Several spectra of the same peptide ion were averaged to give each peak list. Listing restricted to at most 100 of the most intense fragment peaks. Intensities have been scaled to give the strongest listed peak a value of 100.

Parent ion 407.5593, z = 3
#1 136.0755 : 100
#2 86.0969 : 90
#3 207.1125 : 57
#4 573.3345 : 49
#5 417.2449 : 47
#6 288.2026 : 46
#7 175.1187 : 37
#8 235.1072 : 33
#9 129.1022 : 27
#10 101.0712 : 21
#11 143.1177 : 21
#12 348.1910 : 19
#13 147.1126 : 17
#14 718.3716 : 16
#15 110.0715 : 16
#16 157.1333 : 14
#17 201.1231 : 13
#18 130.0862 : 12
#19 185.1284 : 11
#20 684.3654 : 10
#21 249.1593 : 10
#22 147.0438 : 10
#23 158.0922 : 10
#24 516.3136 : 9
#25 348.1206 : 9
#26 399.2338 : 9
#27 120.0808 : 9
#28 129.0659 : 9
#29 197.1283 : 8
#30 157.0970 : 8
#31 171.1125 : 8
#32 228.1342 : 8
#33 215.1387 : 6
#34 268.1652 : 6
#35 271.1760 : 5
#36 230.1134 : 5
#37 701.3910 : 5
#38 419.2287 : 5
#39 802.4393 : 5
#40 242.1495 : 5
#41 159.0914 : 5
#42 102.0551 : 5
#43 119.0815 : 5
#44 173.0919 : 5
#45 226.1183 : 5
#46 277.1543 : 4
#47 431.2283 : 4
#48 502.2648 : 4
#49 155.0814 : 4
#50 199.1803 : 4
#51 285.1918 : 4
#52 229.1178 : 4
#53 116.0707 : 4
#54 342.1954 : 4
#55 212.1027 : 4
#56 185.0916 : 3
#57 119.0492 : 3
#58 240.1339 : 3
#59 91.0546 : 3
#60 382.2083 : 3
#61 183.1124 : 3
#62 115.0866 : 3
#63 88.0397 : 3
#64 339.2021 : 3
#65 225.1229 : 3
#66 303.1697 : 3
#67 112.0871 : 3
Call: AYLATQGVEIR
Certainty: 99%
Modifications: none
Formula: C54H89N15O17
Monoisotopic mass: 1219.6561 Da
Share of listed intensity explained: 75%
Cleavages seen: 9 of 10
Source protein: Imidazole glycerol phosphate synthase subunit HisF (hisF, P60664)
Position in protein: 246-256
Residues the ladder does not order: A1-Y2
Fragment annotation:
| m/z | ion |
|---|---|
| 86.0969 | L/I immonium |
| 101.0712 | Q immonium |
| 102.0551 | E immonium |
| 112.0871 | R-17 immonium |
| 129.1022 | int(GV-28) |
| 136.0755 | Y immonium |
| 155.0814 | int(AT-18) |
| 157.0970 | int(GV) |
| 157.1333 | int(LA-28) |
| 158.0922 | y1-17 |
| 173.0919 | int(AT) |
| 175.1187 | y1 |
| 185.1284 | int(LA) |
| 201.1231 | int(VE-28) |
| 207.1125 | a2 |
| 212.1027 | int(TQ-18) |
| 229.1178 | int(VE) |
| 230.1134 | int(TQ) |
| 235.1072 | b2 |
| 249.1593 | int(YL-28) |
| 271.1760 | y2-17 |
| 277.1543 | int(YL) |
| 288.2026 | y2 |
| 342.1954 | y6-18^2 |
| 348.1910 | b3 |
| 399.2338 | y3-18 |
| 417.2449 | y3 |
| 419.2287 | b4 |
| 502.2648 | b5-18 |
| 516.3136 | y4 |
| 573.3345 | y5 |
| 684.3654 | y6-17 |
| 701.3910 | y6 |
| 802.4393 | y7 |

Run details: Origin (species): Escherichia coli. Fragmentation = HCD.